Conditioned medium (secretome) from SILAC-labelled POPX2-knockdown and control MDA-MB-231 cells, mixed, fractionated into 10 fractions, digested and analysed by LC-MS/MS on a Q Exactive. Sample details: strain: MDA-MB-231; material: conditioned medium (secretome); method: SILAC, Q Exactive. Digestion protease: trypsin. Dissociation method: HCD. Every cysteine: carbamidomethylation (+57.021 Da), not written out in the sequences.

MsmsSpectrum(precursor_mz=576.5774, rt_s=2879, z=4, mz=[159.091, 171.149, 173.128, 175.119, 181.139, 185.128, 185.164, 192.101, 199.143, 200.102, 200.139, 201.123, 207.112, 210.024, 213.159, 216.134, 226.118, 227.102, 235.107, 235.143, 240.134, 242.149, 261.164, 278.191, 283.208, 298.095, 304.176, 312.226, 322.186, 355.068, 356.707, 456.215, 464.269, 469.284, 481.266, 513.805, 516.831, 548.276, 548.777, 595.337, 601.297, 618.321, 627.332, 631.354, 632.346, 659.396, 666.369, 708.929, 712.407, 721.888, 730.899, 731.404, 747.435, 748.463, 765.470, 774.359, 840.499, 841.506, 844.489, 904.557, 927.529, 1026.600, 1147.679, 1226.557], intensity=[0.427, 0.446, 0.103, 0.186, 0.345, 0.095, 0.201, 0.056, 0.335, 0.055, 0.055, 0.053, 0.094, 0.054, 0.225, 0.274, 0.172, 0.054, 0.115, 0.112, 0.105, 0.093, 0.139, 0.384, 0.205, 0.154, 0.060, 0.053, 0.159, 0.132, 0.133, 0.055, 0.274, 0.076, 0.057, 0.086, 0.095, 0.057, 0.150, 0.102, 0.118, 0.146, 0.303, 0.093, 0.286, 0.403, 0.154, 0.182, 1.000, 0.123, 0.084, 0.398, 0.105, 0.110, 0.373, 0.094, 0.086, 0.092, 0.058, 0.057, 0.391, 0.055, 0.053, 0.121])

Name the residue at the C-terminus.
Arginine, R.

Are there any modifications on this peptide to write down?
No.

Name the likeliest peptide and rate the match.
KEVFNILQAAYVSKPGAQLAR
Certainty: almost certain, 99%

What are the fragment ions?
[(175.119, "y1"), (226.118, "internal PGA"), (240.134, "b2-18"), (356.707, "y7^2"), (464.269, "y9^2"), (469.284, "y4-18"), (513.805, "y10^2"), (595.337, "y11^2"), (601.297, "b5-17"), (618.321, "b5"), (666.369, "y13^2"), (712.407, "y7"), (721.888, "y14-17^2"), (731.404, "b6"), (840.499, "y8"), (841.506, "y8 iso1"), (844.489, "b7"), (927.529, "y9"), (1026.600, "y10")]

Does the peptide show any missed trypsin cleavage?
Yes, 1: after K1.

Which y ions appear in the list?
y1, y7, y8, y9, y10, y11 and y13.

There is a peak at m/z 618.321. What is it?
m/z 618.321 = b5; the first 5 residues (KEVFN), charge 1+.

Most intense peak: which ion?
m/z 712.407 corresponds to y7, i.e. the last 7 residues (PGAQLAR), charge 1+.